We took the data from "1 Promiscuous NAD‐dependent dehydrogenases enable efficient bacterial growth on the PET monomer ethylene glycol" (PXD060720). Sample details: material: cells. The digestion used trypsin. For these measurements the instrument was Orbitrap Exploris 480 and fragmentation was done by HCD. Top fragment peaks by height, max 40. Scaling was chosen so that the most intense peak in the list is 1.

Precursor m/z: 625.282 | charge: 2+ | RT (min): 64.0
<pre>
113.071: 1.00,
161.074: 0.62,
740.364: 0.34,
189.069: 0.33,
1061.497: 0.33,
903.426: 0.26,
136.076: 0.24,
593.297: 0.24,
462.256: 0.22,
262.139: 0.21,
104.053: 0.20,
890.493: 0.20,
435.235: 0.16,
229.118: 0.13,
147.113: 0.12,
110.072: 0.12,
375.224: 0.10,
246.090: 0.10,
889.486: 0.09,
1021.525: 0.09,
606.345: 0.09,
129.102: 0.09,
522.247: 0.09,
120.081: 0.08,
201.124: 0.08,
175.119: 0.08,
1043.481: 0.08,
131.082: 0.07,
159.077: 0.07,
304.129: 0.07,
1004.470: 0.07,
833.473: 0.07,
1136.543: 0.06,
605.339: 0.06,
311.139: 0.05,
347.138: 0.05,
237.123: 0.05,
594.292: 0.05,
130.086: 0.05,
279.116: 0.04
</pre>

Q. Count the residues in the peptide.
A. 11 amino acid residues.

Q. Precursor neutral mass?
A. Take the m/z, subtract 1.00728, multiply what remains by 2, and you get 1248.549 Da.

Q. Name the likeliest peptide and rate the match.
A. GMGTYFMSIDK (almost certain, 99%)

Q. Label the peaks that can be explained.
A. 147.113 (y1), 262.139 (y2), 375.224 (y3), 462.256 (y4), 593.297 (y5), 740.364 (y6), 903.426 (y7), 1004.470 (y8), 1061.497 (y9), 189.069 (b2), 246.090 (b3), 347.138 (b4), 129.102 (y1-H2O), 130.086 (y1-NH3), 1043.481 (y9-H2O), 522.247 (y9-H2O^2), 161.074 (a2), 131.082 (int GT-CO), 159.077 (int GT), 201.124 (int SI), 229.118 (int ID), 279.116 (int FM), 311.139 (int YF), 104.053 (immonium M), 120.081 (immonium F), 136.076 (immonium Y)

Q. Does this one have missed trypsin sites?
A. No missed cleavages.